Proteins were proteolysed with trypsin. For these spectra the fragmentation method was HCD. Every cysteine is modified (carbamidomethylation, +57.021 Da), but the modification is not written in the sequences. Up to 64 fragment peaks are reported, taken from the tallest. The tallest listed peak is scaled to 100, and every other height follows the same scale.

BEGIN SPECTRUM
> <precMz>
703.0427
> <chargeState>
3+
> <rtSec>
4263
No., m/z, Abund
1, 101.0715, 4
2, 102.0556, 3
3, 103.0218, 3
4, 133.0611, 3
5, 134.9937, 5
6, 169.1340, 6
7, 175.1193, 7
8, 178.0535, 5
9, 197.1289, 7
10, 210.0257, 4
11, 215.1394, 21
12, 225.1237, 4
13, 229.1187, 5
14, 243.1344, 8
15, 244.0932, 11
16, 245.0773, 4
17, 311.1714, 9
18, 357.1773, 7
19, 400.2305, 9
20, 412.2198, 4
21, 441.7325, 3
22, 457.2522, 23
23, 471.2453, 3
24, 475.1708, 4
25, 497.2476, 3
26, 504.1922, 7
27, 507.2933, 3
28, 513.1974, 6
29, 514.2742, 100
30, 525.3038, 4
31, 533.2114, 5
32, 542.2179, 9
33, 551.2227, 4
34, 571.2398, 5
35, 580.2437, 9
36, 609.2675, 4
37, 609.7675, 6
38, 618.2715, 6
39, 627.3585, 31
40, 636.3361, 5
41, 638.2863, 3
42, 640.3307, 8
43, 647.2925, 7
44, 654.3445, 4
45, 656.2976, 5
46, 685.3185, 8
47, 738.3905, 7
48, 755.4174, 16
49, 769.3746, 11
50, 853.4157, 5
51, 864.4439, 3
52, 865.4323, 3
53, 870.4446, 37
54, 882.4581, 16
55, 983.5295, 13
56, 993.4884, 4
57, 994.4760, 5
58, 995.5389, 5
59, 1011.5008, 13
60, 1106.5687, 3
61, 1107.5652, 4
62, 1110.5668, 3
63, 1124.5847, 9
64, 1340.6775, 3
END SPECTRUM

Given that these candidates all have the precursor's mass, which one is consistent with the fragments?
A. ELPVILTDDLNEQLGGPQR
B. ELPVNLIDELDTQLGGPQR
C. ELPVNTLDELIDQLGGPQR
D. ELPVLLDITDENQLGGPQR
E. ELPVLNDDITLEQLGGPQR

Result: C, ELPVNTLDELIDQLGGPQR. Compare the matched b and y ions: 7 for A, 7 for B, 14 for C, 7 for D and 8 for E.

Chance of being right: 0.99
Peaks accounted for:
175.1193	y1+
400.2305	y3+
457.2522	y4+
514.2742	y5+
627.3585	y6+
755.4174	y7+
870.4446	y8+
983.5295	y9+
1340.6775	y12+
243.1344	b2+
654.3445	b6+
882.4581	b8+
1011.5008	b9+
1124.5847	b10+
497.2476	y5-NH3+
738.3905	y7-NH3+
853.4157	y8-NH3+
225.1237	b2-H2O+
636.3361	b6-H2O+
864.4439	b8-H2O+
865.4323	b8-NH3+
993.4884	b9-H2O+
994.4760	b9-NH3+
1106.5687	b10-H2O+
1107.5652	b10-NH3+
102.0556	a1+
215.1394	a2+
169.1340	int. PV-CO
197.1289	int. PV
229.1187	int. LD
244.0932	int. DQ
245.0773	int. DE
311.1714	int. PVN
357.1773	int. IDQ
412.2198	int. PVNT
471.2453	int. LDEL
525.3038	int. PVNTL
640.3307	int. PVNTLD
101.0715	immonium Q